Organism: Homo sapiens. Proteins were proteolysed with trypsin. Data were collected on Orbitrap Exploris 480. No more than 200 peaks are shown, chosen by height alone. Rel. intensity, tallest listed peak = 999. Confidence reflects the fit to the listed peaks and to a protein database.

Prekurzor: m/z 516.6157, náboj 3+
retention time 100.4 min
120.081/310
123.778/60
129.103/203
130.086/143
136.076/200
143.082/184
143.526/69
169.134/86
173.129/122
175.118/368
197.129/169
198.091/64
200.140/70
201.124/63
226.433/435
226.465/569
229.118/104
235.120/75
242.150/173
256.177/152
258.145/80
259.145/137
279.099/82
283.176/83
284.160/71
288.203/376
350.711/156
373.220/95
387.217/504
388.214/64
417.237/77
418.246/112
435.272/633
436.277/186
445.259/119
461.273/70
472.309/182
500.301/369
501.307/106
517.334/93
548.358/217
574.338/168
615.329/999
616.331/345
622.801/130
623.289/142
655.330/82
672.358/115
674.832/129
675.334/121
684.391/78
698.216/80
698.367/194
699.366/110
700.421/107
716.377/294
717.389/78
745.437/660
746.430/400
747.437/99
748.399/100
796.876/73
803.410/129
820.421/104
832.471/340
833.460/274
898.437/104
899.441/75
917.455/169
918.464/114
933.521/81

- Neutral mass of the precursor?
  (m/z − 1.00728) × 3 = 1546.825 Da.

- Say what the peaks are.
  b2-NH3 2+ 120.081, int(T(-18.01)L-CO) 169.134, y1 175.118, int(T(-18.01)L) 197.129, int(LD-CO) 201.124, int(LD) 229.118, b2 256.177, y2 288.203, y6 2+ 373.220, b3 387.217, y3-NH3 418.246, y3 435.272, y3 M+1 436.277, a4 472.309, b4 500.301, b4 M+1 501.307, y4 548.358, b5 615.329, b5 M+1 616.331, b6-H2O 698.367, b6-H2O M+1 699.366, b6 716.377, y6 745.437, b7 803.410, y7 832.471, b8 917.455, b8 M+1 918.464, y8 933.521

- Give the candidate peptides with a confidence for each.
  RVMLDTSNT(-18.01)LFLR
Conf.: 90%

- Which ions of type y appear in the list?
  y1, y2, y3, y4, y6, y7 and y8.

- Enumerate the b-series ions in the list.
  b2, b3, b4, b5, b6, b7 and b8.

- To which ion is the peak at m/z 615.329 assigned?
  What appears at m/z 615.329 is b5, namely the first 5 residues (RVMLD), charge 1+.